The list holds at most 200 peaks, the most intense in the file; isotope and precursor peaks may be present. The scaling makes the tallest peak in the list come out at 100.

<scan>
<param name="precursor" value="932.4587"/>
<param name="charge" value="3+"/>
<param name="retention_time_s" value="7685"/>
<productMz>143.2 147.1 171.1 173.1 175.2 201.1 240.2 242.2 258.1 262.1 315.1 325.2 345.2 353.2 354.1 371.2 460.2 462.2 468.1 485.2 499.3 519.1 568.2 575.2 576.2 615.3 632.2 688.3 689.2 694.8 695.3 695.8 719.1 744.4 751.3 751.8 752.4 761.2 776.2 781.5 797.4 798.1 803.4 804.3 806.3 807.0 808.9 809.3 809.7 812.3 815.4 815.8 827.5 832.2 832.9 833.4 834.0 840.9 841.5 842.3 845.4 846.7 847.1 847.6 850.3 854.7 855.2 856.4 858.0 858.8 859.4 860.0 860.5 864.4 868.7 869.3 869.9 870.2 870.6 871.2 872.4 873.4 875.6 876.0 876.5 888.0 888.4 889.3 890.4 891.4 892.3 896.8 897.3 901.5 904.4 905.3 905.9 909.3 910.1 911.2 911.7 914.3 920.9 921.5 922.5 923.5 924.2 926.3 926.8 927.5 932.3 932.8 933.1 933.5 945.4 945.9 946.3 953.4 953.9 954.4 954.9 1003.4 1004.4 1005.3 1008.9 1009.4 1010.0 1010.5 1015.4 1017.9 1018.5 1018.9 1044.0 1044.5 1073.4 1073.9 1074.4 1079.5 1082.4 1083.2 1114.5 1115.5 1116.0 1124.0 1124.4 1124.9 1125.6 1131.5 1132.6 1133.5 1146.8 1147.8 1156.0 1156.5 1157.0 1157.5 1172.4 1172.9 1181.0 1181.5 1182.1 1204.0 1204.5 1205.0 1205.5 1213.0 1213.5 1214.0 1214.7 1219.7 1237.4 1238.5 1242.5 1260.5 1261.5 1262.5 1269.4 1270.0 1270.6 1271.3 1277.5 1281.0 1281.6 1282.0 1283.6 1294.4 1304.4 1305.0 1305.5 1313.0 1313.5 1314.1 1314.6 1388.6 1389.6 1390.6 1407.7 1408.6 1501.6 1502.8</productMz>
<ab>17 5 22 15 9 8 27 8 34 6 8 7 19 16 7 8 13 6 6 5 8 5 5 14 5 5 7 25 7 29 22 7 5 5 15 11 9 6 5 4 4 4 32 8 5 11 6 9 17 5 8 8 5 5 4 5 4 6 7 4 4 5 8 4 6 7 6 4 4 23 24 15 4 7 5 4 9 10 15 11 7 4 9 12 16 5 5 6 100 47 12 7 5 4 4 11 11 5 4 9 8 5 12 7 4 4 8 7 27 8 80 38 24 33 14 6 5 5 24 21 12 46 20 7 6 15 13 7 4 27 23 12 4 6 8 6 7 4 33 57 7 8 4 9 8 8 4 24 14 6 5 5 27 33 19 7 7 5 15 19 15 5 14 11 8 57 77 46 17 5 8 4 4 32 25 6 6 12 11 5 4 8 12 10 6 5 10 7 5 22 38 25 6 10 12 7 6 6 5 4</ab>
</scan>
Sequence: GISLNM[Oxidation]EQW[Trp->Kynurenin]SQLKEQISDIDDAVR (90%)
Modified residues: oxidation on M6 and oxidation to kynurenine on W9; Calculated monoisotopic mass: 2794.3443 Da; Protein match: Activated RNA polymerase II transcriptional coactivator p15 (Sub1, P11031)
Interpreted peaks: 175.2 [y1], 345.2 [y3], 173.1 [y3++], 460.2 [y4], 575.2 [y5], 688.3 [y6], 803.4 [y7], 890.4 [y8], 1003.4 [y9], 1131.5 [y10], 1260.5 [y11], 1388.6 [y12], 694.8 [y12++], 751.3 [y13++], 815.4 [y14++], 859.4 [y15++], 954.4 [y16++], 1017.9 [y17++], 1082.4 [y18++], 1156.5 [y19++], 1213.5 [y20++], 809.3 [y20+++], 1313.5 [y22++], 876.0 [y22+++], 171.1 [b2], 258.1 [b3], 371.2 [b4], 485.2 [b5], 632.2 [b6], 761.2 [b7], 889.3 [b8], 1079.5 [b9], 1407.7 [b12], 1114.5 [y10-NH3], 353.2 [b4-H2O], 615.3 [b6-NH3], 1277.5 [b11-NH3], 1389.6 [b12-H2O], 576.2 [y5 13C], 689.2 [y6 13C], 804.3 [y7 13C], 891.4 [y8 13C], 1004.4 [y9 13C], 1132.6 [y10 13C], 1261.5 [y11 13C], 1408.6 [b12 13C]

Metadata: Origin (species): Mus musculus. Protein cleavage by trypsin. How were the spectra acquired? On Orbitrap Fusion Lumos, using HCD. Fragments were measured at unit resolution, so match them within 0.5 m/z.